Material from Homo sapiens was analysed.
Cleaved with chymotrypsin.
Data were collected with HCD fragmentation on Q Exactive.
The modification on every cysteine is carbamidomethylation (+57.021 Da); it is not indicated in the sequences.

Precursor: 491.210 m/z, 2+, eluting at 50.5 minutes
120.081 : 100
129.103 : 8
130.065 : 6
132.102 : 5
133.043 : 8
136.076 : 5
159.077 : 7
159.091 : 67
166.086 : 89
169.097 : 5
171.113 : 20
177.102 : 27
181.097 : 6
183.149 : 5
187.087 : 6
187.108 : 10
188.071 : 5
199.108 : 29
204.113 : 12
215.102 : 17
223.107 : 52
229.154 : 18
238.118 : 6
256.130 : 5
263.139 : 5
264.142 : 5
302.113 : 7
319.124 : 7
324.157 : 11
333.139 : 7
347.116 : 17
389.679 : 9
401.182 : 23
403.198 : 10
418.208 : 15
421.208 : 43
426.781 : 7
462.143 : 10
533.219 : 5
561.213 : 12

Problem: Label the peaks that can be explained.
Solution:
imm(F)	120.081
imm(C(cam))	133.043
internal-TG	159.077
imm(W)	159.091
y1	166.086
internal-PT-CO	171.113
internal-PT-H2O	181.097
a2	187.108
internal-PT	199.108
b2	215.102
y2	223.107
internal-PTG-H2O	238.118
internal-PTG	256.130
internal-DW	302.113
internal-WC-CO	319.124
y3	324.157
internal-WC	347.116
b3	401.182
y4-H2O	403.198
y4	421.208
internal-DWC	462.143
a4	533.219
b4	561.213

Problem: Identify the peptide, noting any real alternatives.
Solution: VDWCPTGF
Reliability: confident

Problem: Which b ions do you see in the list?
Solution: b2, b3 and b4.